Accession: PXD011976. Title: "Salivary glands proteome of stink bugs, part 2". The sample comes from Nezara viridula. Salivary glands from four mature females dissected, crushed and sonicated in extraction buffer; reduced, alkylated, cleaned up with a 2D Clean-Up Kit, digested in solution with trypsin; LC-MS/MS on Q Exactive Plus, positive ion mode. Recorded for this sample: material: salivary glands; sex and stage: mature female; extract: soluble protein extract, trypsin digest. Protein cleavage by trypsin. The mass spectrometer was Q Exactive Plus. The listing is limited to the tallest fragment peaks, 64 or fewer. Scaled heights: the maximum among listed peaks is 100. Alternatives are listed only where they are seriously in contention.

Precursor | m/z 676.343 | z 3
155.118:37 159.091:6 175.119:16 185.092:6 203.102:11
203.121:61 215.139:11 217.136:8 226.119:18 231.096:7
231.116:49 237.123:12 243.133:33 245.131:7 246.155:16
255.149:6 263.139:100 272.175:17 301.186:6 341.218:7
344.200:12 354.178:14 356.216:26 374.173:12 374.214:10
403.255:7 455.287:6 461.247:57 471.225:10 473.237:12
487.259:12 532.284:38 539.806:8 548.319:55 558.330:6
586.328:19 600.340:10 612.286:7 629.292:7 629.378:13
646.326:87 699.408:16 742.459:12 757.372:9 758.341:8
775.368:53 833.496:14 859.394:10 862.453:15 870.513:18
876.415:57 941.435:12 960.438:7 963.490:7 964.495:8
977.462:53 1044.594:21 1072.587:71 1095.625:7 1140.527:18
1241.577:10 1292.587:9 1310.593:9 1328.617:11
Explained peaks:
y1 +R: 175.12
y2 +A: 246.16
y3 +Q: 374.21
y4 +S: 461.25
y5 +A: 532.28
y6 +N: 646.33
y7 +E: 775.37
y8 +T: 876.42
y9 +T: 977.46
y10 +Y: 1140.53
y11 +T: 1241.58
y12 +S: 1328.62
b2 +VM: 231.12
b3 +I: 344.20
b4 +E: 473.24
b5 +L: 586.33
b6 +L: 699.41
y6-NH3: 629.29
y7-NH3: 758.34
y8-NH3: 859.39
y9-NH3: 960.44
y11-H2O^2+: 612.29
y12-H2O: 1310.59
a2: 203.12
a5: 558.33
internal TT-H2O: 185.09
internal TT: 203.10
internal IE-CO: 215.14
internal MI-CO: 217.14
internal TE: 231.10
internal IE: 243.13
internal MI: 245.13
internal IEL: 356.22
internal MIE: 374.17
internal MIEL: 487.26
Proposed sequence: VMIELLSTYTTENASQAR
How sure: near certain
Lower-ranked matches: none
Calculated mass: 2026.0041 Da; Matched intensity: 59%; Bonds covered: 16 of 17; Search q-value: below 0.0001; From protein: Eukaryotic translation initiation factor 3 subunit M (NEZAVI_LOCUS5702, A0A9P0H456); Taxon: Nezara viridula; Neutral mass: 2026.007 Da